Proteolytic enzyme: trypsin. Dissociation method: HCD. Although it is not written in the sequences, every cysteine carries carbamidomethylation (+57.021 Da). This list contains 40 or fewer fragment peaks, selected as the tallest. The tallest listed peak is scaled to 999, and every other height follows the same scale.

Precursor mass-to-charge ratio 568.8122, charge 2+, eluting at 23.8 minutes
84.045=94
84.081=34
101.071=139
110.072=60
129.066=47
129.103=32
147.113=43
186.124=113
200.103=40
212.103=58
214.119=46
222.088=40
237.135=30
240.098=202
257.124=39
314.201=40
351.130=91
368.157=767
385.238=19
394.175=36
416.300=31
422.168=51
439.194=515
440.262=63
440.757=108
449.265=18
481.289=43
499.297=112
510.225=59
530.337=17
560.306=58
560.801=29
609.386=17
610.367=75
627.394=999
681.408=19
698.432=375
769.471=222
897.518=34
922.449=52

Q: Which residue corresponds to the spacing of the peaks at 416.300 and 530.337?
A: Difference 114.037, in line with asparagine (N) (residue mass 114.043).

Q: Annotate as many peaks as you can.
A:
147.11	y(1) +K
416.30	y(3) +LR
530.34	y(4) +N
627.39	y(5) +P
314.20	y(5) 2+
698.43	y(6) +A
769.47	y(7) +A
385.24	y(7) 2+
897.52	y(8) +Q
449.27	y(8) 2+
240.10	b(2) +(pyro)-QQ
368.16	b(3) +Q
439.19	b(4) +A
510.23	b(5) +A
129.10	y(1)-H2O
610.37	y(5)-NH3
681.41	y(6)-NH3
440.76	y(8)-NH3 2+
222.09	b(2)-H2O
351.13	b(3)-NH3
422.17	b(4)-NH3
84.05	a(1)
212.10	a(2)
560.31	parent-NH3 2+
200.10	int. QA
257.12	int. QQ
481.29	int. PNLR
84.08	immonium K-NH3
101.07	immonium Q

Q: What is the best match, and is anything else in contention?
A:
* (pyro)-QQQAAPNLRK, probability 99%